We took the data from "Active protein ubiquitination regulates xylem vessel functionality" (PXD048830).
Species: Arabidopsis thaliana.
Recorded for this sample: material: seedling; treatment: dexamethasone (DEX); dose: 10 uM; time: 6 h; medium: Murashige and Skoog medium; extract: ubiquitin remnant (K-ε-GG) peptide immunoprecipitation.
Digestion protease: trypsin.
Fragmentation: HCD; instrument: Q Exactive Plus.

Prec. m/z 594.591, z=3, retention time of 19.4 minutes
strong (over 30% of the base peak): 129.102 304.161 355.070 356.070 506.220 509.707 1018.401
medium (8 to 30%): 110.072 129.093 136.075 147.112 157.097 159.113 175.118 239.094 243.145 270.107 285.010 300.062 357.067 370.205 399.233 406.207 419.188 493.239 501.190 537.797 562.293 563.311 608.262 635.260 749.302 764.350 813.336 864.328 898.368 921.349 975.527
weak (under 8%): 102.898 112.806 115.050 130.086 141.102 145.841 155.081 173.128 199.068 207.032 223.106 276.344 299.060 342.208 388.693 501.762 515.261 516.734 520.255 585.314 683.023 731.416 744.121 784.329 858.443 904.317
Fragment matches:
- 175.118: y1
- 304.161: y2
- 419.188: y3
- 506.220: y4
- 635.260: y5
- 749.302: y6
- 864.328: y7
- 921.349: y8
- 1018.401: y9
- 509.707: y9^2
- 813.336: y13^2
- 157.097: b2
- 399.233: b3
- 562.293: b4
- 764.350: b6
- 904.317: y8-NH3
- 501.190: y9-NH3^2
- 129.102: a2
- 155.081: int PG
- 270.107: int DPG
- 406.207: int K[+114.0429]Y
- 493.239: int K[+114.0429]YS
- 608.262: int K[+114.0429]YSD
- 136.075: imm Y
What it could be: {"GVK[+114.0429]YSDPGDNESDER": "99%"}
Monoisotopic mass: 1780.7500 Da
Intensity explained: 59%